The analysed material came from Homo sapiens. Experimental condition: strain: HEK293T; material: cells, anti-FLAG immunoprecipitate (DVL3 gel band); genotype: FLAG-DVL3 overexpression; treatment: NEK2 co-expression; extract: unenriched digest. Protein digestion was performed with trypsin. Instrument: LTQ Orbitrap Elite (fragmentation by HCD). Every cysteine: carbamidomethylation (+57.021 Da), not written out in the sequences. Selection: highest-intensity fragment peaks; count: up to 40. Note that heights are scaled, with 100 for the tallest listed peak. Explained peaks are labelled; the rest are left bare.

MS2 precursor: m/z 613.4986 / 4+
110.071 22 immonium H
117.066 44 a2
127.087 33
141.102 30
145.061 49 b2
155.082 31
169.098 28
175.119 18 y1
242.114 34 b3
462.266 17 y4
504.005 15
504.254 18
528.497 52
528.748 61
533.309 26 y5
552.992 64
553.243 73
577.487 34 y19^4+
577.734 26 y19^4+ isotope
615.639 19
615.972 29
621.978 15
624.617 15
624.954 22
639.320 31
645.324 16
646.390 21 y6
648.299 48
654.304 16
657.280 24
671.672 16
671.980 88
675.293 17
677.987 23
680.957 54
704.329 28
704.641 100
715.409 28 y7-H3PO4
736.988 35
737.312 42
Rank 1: SGPAAS[Phospho]EHS[Phospho]HRSHHS[Phospho]LASSLR
Posterior probability: 0.30
Also possible: SGPAAS[Phospho]EHSHRS[Phospho]HHS[Phospho]LASSLR - 0.30; SGPAASEHS[Phospho]HRS[Phospho]HHS[Phospho]LASSLR - 0.25
Protein match: Segment polarity protein dishevelled homolog DVL-3 (DVL3, Q92997); Protein positions: 625-645; Measured neutral mass: 2449.965 Da